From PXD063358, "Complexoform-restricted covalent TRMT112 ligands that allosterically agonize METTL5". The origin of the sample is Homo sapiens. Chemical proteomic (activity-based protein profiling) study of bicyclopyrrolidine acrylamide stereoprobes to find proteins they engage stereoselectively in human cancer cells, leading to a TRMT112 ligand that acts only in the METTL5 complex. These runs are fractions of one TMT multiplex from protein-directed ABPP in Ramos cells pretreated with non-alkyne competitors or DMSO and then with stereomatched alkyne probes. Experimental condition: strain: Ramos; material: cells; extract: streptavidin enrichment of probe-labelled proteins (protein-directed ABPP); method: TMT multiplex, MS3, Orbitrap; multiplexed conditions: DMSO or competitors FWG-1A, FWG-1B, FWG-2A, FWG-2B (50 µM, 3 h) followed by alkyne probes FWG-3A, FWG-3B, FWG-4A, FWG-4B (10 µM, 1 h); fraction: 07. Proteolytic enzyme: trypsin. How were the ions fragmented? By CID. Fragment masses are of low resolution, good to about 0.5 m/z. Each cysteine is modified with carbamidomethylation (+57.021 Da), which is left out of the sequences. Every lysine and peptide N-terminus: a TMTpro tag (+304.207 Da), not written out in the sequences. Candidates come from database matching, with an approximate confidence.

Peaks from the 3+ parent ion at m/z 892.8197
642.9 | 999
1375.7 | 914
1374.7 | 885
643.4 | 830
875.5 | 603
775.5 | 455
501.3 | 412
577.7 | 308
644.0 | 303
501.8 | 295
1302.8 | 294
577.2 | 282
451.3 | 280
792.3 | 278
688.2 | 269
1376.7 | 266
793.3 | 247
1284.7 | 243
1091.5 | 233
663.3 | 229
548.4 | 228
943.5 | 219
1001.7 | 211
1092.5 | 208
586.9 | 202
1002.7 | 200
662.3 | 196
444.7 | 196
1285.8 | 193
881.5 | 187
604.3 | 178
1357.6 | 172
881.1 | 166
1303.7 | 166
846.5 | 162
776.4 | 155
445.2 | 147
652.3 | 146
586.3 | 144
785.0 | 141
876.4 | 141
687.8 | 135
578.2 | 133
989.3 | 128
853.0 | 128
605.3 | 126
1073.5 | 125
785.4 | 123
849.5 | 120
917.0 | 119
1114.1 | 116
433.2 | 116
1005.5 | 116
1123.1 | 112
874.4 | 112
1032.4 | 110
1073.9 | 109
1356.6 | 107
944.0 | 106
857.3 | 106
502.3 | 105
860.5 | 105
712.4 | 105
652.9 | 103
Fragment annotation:
mz,ion
433.2,y3 +EER
663.3,y5 +ET
792.3,y6 +E
1091.5,y9 +SLV
1374.7,y12 +PSV
662.3,b3 +DLE
775.5,b4 +I
1001.7,b6 +LI
501.3,b6^2+
1302.8,b9 +STL
1073.5,y9-18
1357.6,y12-17
776.4,b4 isotope
1303.7,b9 isotope
1375.7,y12 isotope
Sequence: DLEILISTLPSVSLVEETEER
P(correct): 0.90
Theoretical neutral mass: 2675.4441 Da | Cleavages seen: 8 of 20 | Protein: Nesprin-2 (SYNE2, Q8WXH0) | Protein positions: 4853-4873 | Protein's organism: Homo sapiens